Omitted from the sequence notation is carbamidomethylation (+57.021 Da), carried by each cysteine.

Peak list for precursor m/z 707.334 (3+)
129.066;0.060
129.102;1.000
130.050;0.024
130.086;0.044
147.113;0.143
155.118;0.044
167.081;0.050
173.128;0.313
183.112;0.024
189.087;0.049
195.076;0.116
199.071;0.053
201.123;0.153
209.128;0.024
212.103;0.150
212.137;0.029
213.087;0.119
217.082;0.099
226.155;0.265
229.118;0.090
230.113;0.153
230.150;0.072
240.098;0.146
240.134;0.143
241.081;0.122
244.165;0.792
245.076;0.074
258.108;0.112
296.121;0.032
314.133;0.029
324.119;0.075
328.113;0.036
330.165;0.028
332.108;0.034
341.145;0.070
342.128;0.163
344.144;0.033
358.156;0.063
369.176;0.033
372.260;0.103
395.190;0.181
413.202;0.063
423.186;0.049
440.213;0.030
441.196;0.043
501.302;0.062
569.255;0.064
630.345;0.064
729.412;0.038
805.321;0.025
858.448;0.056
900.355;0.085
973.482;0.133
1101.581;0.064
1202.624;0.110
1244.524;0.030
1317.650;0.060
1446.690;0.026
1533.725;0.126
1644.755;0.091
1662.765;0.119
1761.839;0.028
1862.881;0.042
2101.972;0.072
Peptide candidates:
1) QETVESEDTKDEVEEKPK [very high]
Modified residues: none
Chemical formula: C87H142N22O39
Backbone bonds with an ion: 16 of 17
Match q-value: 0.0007
Observed mass: 2118.980 Da
Order taken from the database: Q1-E2
What each peak is: y1-18 (129.102) | y2 (244.165) | internal TV-28 (173.128) | y2-18 (226.155) | b3-17 (342.128) | internal TV (201.123) | a2 (230.113) | b2-18 (240.098) | y1 (147.113) | y8 (973.482) | y13 (1533.725) | b2-17 (241.081) | y14 (1662.765) | b2 (258.108) | y10 (1202.624) | y3 (372.260) | internal ES (217.082) | y14-18 (1644.755) | internal VE (229.118) | b8-18 (900.355) | internal ED (245.076) | internal TK (230.150) | b3-18 (341.145) | y5 (630.345) | b5-18 (569.255) | y9 (1101.581) | internal EVE (358.156) | y4 (501.302) | y11 (1317.650) | y7 (858.448) | internal ES-18 (199.071) | internal ES-28 (189.087) | y1-17 (130.086) | b4-17 (441.196) | y16 (1862.881) | y6 (729.412) | internal SED (332.108) | internal DEV (344.144) | b4-18 (440.213) | b11-18 (1244.524) | internal TK-18 (212.137) | y15 (1761.839) | internal ETV (330.165) | y12 (1446.690) | internal TV-18 (183.112)

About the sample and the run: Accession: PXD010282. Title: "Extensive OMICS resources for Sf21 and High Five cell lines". The study's record names Spodoptera frugiperda and Trichoplusia ni. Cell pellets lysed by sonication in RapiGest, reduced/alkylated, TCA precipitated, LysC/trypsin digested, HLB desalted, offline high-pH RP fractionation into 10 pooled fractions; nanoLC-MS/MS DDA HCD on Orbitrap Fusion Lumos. Recorded for this sample: strain: Sf21; material: cells; extract: tryptic peptides, high pH reversed-phase prefractionated; method: MaxQuant Andromeda peak list, HCD FTMS. Proteolysis: trypsin. The software merged each recognised isotope cluster into one peak at charge 1.